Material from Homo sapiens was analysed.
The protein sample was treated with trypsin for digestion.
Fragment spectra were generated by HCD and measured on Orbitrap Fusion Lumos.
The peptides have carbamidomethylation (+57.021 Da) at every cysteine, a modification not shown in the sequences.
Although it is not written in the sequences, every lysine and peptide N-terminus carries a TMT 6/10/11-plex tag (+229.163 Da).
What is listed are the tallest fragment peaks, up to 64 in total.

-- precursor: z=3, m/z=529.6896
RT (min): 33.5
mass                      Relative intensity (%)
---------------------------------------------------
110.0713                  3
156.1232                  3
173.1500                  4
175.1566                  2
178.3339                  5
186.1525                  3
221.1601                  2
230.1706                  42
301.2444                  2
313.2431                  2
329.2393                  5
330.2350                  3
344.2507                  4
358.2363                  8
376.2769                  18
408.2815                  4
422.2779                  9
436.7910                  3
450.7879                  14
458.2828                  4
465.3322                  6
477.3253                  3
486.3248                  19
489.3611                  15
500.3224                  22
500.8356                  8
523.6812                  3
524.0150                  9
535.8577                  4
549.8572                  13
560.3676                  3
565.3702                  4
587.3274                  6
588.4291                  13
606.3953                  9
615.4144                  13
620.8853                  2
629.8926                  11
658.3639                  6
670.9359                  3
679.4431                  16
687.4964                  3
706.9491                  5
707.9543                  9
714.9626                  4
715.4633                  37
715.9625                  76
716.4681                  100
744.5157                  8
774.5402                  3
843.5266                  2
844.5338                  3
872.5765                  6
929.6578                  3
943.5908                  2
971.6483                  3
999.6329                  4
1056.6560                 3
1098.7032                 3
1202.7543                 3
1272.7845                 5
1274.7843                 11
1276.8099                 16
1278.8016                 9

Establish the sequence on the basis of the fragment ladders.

Neutral precursor mass: 1586.047 Da, from m/z 529.6896 at charge 3+.

y-ion ladder, read starting at the C-terminus, from H2O plus a proton (19.018):
y1 376.2769: +357.2591 = K(+229.16)
y2 489.3611: +113.0842 = L/I
y3 588.4291: +99.0680 = V
y4 687.4964: +99.0673 = V
y5 744.5157: +57.0193 = G
y6 872.5765: +128.0608 = Q
Interval from the last y ion to the full peptide (MH+): 714.48 = a gap that may be K(+229.16) + Q, after taking off the terminal +229.16 (this step gives no order)

For the b series, read from the N-terminus and start from a proton (1.007):
b? 999.6329: +998.6256 = residues left unassigned
b? 1098.7032: +99.0703 = V
From the end of the b ladder to the whole peptide (MH+, less water): 470.34 = a gap that may be K(+229.16) + L/I (this step gives no order)

Sequence with mass gaps: [gap 714.48]QGVVLK. Each L may be isoleucine.

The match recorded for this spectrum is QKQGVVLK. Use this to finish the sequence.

714.48 = [TMT6plex]-QK[TMT6plex] (calculated 714.479)
The whole peptide comes to 1586.049 Da, against 1586.047 measured.

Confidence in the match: 99%
Identified fragments: tag ion 230.1706, a1 330.2350, y4(2+) 344.2507, y1 376.2769, b3(2+) 422.2779, y6(2+) 436.7910, b4(2+) 450.7879, y2 489.3611, b5(2+) 500.3224, parent-18(3+) 523.6812, parent-17(3+) 524.0150, b6(2+) 549.8572, y3 588.4291, b7(2+) 606.3953, y7(2+) 615.4144, y4 687.4964, y5 744.5157, y6 872.5765, b5 999.6329, b6 1098.7032